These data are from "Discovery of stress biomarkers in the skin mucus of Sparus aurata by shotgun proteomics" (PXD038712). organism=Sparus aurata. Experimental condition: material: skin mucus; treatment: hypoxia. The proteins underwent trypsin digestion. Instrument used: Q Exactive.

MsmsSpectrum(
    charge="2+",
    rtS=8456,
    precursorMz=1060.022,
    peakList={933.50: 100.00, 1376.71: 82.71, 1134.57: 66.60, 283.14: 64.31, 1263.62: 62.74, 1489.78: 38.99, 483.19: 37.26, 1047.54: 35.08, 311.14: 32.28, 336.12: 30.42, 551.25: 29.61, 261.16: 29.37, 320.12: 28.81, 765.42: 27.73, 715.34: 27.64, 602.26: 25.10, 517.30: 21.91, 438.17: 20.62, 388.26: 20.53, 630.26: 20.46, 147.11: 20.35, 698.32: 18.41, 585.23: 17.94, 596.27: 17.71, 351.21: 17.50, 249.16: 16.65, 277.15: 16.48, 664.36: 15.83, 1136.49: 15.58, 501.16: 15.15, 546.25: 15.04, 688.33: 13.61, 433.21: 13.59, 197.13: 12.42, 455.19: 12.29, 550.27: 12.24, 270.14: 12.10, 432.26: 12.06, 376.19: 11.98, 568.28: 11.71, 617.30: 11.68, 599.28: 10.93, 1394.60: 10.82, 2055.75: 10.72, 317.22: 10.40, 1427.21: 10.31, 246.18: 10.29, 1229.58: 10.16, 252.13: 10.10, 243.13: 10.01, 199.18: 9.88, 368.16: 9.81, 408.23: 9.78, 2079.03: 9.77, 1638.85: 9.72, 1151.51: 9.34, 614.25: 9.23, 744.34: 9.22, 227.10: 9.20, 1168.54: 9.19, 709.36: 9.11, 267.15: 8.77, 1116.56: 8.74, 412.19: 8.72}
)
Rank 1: FYGDFILESNPATFEAAVK
Estimated confidence: 99%
Elemental formula: C100H143N21O30; Monoisotopic mass: 2118.0310 Da; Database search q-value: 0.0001; Protein: B30.2/SPRY domain-containing protein (LOC115570627, A0A671Y2X0); Measured neutral mass: 2118.029 Da
Interpreted peaks: 147.11 is y1, 246.18 is y2, 317.22 is y3, 388.26 is y4, 517.30 is y5, 664.36 is y6, 765.42 is y7, 933.50 is y9, 1047.54 is y10, 1134.57 is y11, 1263.62 is y12, 1376.71 is y13, 1489.78 is y14, 311.14 is b2, 368.16 is b3, 483.19 is b4, 630.26 is b5, 1116.56 is y11-H2O, 1168.54 is b10-H2O, 283.14 is a2, 455.19 is a4, 602.26 is a5, 243.13 is LE internal, 252.13 is PAT-H2O internal, 261.16 is FI internal, 270.14 is PAT internal, 320.12 is GDF internal, 336.12 is YGD internal, 376.19 is DFI internal, 433.21 is GDFI internal, 546.25 is PATFE internal